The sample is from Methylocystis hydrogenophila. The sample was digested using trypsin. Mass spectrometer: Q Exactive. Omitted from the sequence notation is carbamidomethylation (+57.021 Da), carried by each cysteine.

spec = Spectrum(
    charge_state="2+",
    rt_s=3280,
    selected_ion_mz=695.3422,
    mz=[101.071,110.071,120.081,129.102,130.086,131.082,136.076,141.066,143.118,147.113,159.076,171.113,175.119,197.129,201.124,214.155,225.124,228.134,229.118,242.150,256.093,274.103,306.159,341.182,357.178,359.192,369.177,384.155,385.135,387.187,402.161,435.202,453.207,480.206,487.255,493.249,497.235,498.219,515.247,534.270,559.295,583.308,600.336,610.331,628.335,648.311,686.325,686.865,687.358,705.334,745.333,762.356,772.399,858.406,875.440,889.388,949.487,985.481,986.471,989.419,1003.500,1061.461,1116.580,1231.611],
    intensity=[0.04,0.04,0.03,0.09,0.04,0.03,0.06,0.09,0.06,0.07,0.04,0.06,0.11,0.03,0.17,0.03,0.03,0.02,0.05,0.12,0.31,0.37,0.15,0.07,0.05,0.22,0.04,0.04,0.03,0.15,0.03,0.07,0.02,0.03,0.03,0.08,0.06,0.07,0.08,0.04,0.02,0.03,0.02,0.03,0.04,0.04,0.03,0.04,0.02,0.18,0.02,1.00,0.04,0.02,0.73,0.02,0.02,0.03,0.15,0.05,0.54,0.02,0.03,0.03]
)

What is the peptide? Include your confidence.
GTDIQLGGNVEMR
Match confidence: 99%

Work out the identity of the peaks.
immonium Q: 101.071
a2: 131.082
b2-H2O: 141.066
internal LG-CO: 143.118
b2: 159.076
internal LG: 171.113
y1: 175.119
internal DI-CO: 201.124
internal IQ-CO: 214.155
internal LGG: 228.134
internal DI: 229.118
internal IQ: 242.150
b3-H2O: 256.093
b3: 274.103
y2: 306.159
internal DIQ: 357.178
a4: 359.192
b4-H2O: 369.177
b4: 387.187
y3: 435.202
a5: 487.255
y9-H2O++: 493.249
b5-H2O: 497.235
b5-NH3: 498.219
b5: 515.247
y4: 534.270
a6: 600.336
b6: 628.335
y5: 648.311
y6: 705.334
y7-NH3: 745.333
y7: 762.356
y8-NH3: 858.406
y8: 875.440
y9-H2O: 985.481
y9-NH3: 986.471
y9: 1003.500
y10: 1116.580
y11: 1231.611

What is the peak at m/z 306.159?
The ion y2 gives the peak at m/z 306.159; it corresponds to the last 2 residues (MR), charge 1+.

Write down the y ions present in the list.
y1, y2, y3, y4, y5, y6, y7, y8, y9, y10 and y11.

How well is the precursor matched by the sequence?
The m/z calculates to 695.3432, so the error is -1.4 ppm.